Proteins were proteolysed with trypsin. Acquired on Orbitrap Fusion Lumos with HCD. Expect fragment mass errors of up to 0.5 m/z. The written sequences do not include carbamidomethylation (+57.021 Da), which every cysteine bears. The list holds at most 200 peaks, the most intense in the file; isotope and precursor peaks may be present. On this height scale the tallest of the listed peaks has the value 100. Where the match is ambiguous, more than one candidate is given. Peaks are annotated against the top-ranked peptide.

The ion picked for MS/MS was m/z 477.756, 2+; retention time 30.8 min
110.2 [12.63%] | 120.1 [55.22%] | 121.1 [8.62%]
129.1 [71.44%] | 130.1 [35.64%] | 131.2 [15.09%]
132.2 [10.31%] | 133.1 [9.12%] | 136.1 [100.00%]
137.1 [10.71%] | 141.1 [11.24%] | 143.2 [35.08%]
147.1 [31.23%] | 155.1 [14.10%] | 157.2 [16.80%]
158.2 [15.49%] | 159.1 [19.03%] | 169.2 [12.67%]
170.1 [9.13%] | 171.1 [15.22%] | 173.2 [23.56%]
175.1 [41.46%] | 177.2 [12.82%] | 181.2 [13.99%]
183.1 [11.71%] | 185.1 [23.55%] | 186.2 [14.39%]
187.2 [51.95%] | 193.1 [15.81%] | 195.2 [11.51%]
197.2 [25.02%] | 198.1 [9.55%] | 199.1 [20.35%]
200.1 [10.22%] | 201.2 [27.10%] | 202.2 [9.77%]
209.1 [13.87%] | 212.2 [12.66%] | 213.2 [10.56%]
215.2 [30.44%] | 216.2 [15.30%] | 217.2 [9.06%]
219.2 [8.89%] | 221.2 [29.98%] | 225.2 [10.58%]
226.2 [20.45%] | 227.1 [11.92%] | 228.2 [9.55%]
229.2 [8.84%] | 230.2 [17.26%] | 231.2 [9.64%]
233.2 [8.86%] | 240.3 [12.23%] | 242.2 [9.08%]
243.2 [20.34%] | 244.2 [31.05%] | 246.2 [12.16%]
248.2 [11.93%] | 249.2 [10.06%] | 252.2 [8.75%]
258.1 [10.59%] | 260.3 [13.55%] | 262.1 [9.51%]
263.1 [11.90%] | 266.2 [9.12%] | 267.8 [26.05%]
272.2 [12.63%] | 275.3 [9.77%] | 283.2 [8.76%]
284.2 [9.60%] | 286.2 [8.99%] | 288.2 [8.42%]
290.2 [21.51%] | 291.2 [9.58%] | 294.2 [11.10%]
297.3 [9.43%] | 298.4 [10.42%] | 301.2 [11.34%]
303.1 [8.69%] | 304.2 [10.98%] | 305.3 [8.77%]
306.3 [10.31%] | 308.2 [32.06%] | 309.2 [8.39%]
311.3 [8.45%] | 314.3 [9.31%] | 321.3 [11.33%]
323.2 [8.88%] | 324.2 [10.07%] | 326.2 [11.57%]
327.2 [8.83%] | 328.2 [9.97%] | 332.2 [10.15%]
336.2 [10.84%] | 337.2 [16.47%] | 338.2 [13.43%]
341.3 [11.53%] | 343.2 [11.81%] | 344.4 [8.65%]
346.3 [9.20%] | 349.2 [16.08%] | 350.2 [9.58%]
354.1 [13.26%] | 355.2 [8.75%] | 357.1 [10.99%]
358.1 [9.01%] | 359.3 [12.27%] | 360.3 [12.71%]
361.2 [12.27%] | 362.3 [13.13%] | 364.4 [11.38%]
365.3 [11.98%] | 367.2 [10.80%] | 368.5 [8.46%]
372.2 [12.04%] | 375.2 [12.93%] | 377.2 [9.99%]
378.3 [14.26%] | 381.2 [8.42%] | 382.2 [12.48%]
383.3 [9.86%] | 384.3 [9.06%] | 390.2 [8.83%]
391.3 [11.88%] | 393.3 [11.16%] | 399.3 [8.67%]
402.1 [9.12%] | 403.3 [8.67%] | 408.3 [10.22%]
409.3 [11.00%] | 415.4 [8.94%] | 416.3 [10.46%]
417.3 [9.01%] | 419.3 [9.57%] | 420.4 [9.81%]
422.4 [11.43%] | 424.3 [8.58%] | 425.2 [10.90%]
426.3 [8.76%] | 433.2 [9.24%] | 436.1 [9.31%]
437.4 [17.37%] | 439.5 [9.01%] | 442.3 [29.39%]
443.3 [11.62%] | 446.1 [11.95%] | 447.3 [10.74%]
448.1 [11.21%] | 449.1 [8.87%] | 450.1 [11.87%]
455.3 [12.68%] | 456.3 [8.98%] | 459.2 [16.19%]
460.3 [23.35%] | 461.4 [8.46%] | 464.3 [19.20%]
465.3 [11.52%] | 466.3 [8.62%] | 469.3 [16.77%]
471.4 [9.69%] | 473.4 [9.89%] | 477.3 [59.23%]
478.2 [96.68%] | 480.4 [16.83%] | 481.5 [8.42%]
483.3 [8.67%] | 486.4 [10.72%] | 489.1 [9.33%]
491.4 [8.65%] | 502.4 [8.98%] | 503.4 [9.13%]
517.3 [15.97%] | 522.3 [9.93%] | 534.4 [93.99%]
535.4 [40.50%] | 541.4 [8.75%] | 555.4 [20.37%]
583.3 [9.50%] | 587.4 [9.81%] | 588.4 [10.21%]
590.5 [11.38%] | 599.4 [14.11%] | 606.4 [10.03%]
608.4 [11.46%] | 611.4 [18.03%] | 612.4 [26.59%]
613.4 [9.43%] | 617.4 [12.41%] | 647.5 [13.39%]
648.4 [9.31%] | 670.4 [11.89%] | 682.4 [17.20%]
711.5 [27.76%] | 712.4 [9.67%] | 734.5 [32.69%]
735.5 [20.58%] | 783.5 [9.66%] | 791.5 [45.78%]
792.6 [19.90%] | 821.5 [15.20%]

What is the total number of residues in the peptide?
8 residues long.

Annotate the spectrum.
mz,ion
175.1,y1 +R
338.2,y2 +Y
437.4,y3 +V
534.4,y4 +P
647.5,y5 +L
734.5,y6 +S
791.5,y7 +G
221.2,b2 +YG
308.2,b3 +S
617.4,b6 +LPV
290.2,b3-H2O
193.1,a2
535.4,y4 isotope
792.6,y7 isotope

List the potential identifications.
YGSLPVYR
Match probability: 99%

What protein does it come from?
Steroid 5-alpha reductase C-terminal domain-containing protein (A0A913WZQ2), residues 241 to 248.

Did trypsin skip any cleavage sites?
None were missed.

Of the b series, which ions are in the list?
b2, b3 and b6.

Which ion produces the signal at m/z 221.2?
That's b2 at m/z 221.2, in other words the first 2 residues (YG), charge 1+.